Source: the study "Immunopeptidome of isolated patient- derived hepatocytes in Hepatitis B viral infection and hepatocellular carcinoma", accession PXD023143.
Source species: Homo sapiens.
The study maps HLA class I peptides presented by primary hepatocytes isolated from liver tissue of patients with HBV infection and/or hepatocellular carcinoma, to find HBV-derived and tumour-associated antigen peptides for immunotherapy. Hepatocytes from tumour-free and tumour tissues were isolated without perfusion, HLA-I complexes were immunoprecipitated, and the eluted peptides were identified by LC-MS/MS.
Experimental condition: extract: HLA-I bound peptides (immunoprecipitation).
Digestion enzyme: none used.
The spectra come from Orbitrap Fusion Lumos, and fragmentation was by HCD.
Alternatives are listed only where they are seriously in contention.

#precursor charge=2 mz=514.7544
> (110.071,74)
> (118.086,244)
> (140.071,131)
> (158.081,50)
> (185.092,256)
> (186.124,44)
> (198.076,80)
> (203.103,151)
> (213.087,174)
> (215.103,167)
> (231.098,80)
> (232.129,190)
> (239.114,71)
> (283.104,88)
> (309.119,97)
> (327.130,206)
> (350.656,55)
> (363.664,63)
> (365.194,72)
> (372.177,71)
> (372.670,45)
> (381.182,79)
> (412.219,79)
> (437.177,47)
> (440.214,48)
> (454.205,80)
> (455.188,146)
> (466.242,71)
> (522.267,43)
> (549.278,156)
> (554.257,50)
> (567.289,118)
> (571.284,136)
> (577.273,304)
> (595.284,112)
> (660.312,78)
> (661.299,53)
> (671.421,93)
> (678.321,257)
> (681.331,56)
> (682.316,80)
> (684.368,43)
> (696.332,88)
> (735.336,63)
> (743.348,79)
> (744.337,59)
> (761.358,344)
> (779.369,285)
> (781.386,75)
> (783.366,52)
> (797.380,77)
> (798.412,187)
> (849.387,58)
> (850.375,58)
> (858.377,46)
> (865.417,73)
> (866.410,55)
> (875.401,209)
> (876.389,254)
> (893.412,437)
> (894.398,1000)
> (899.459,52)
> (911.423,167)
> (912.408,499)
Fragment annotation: {"b8-NH3+": 894.40, "b8-H2O+": 893.41, "b5-H2O+": 577.27, "b7-H2O+": 779.37, "b6-H2O+": 678.32, "y1+": 118.09, "b3-H2O+": 327.13, "y2+": 232.13, "y7+": 798.41, "b2-H2O+": 213.09, "y2-NH3+": 215.10, "b8+": 911.42, "a2+": 203.10, "y5+": 571.28, "a5+": 567.29, "b5+": 595.28, "b6+": 696.33, "b2+": 231.10, "internal HTTN": 454.21, "b7+": 797.38, "y7-NH3+": 781.39, "immonium H": 110.07, "internal NLH": 365.19, "internal TNLH": 466.24, "internal HT": 239.11, "y8+": 899.46, "y5-NH3+": 554.26, "b4-H2O+": 440.21, "y6+": 684.37}
Candidate: ETNLHTTNV (very high, 99%)
Molecular formula: C42H69N13O17; Calculated mass: 1027.4934 Da; Explained intensity: 57%; Cleavages seen: 8 of 8; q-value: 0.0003; Order taken from the database: none